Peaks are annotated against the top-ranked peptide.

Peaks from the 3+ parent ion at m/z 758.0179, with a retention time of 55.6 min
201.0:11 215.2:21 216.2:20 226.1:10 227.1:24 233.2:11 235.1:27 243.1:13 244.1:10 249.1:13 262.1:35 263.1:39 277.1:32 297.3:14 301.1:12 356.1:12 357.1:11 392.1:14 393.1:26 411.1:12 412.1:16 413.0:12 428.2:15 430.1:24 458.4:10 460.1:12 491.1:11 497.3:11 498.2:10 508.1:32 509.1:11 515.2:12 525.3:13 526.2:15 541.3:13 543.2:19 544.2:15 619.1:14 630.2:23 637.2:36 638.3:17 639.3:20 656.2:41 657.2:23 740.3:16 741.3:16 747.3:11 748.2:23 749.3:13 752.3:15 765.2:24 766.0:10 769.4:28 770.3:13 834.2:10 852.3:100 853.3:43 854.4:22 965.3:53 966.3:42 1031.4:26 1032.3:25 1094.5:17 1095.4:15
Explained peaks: 262.1 y2, 393.1 y3, 508.1 y4, 637.2 y5, 765.2 y6, 852.3 y7, 965.3 y8, 1094.5 y9, 227.1 b2, 356.1 b3, 541.3 b5, 656.2 b6, 769.4 b7, 1031.4 b9, 619.1 y5-H2O, 747.3 y6-H2O, 748.2 y6-NH3, 834.2 y7-H2O, 639.3 b6-NH3, 509.1 y4 13C, 657.2 b6 13C, 749.3 y6-NH3 13C, 766.0 y6 13C, 770.3 b7 13C, 853.3 y7 13C, 1095.4 y9 13C
Suggested sequence: IIENADIFDFELSQEDMDK (confidence 0.99)
PTMs: none | Formula: C99H150N22O37S | Precursor error: +2.9 ppm | Intensity explained: 51% | Bonds covered: 14 of 18 | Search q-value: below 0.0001 | Source protein: Glyoxal reductase (yvgN, O32210) | Protein's organism: Bacillus subtilis | Neutral mass: 2271.032 Da

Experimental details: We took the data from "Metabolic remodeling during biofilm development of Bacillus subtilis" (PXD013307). Organism(s): Bacillus subtilis subsp. subtilis NCIB 3610 = ATCC 6051 = DSM 10. Recorded for this sample: strain: NCIB 3610; material: pellicle biofilm cells; time: 28 h. The proteins were cleaved with trypsin. The data were collected using HCD fragmentation. Fragment masses are of low resolution, good to about 0.5 m/z.